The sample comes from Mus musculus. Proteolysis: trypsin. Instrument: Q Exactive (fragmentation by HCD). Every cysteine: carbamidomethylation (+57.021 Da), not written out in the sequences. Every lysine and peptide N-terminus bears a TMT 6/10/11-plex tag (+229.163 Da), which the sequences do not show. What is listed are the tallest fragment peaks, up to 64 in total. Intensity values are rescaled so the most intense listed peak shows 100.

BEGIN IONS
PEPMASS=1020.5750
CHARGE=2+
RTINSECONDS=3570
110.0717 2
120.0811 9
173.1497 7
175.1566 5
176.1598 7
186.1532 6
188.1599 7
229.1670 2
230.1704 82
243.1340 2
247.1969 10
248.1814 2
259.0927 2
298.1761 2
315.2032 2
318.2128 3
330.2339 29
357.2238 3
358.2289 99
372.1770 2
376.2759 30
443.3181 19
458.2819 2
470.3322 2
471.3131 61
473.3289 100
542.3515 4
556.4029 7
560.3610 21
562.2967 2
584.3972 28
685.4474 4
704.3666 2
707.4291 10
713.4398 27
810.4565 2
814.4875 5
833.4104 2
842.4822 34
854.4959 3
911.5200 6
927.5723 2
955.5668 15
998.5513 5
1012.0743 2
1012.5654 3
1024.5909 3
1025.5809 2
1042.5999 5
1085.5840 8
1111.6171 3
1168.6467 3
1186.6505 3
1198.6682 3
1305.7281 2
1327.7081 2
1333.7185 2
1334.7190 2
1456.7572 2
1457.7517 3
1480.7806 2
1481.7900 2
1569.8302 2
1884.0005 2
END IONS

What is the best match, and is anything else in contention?
QIIEQ[Deamidated]LSSGFFSPK
Confidence in the match: near certain

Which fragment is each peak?
* 120.0811 = F immonium
* 230.1704 = tag ion
* 243.1340 = internal-IE
* 259.0927 = internal-EQ[Deamidated]
* 330.2339 = a1+
* 358.2289 = b1+
* 372.1770 = internal-IEQ[Deamidated]
* 376.2759 = y1+
* 443.3181 = a2+
* 471.3131 = b2+
* 473.3289 = y2+
* 542.3515 = y3-H2O+
* 556.4029 = a3+
* 560.3610 = y3+
* 584.3972 = b3+
* 685.4474 = a4+
* 707.4291 = y4+
* 713.4398 = b4+
* 814.4875 = a5+
* 842.4822 = b5+
* 854.4959 = y5+
* 911.5200 = y6+
* 927.5723 = a6+
* 955.5668 = b6+
* 998.5513 = y7+
* 1024.5909 = b7-H2O+
* 1025.5809 = b7-NH3+
* 1042.5999 = b7+
* 1085.5840 = y8+
* 1111.6171 = b8-H2O+
* 1168.6467 = b9-H2O+
* 1186.6505 = b9+
* 1198.6682 = y9+
* 1305.7281 = a10+
* 1327.7081 = y10+
* 1333.7185 = b10+
* 1334.7190 = b10+ isotope
* 1456.7572 = y11+
* 1457.7517 = y11+ isotope
* 1480.7806 = b11+
* 1481.7900 = b11+ isotope
* 1569.8302 = y12+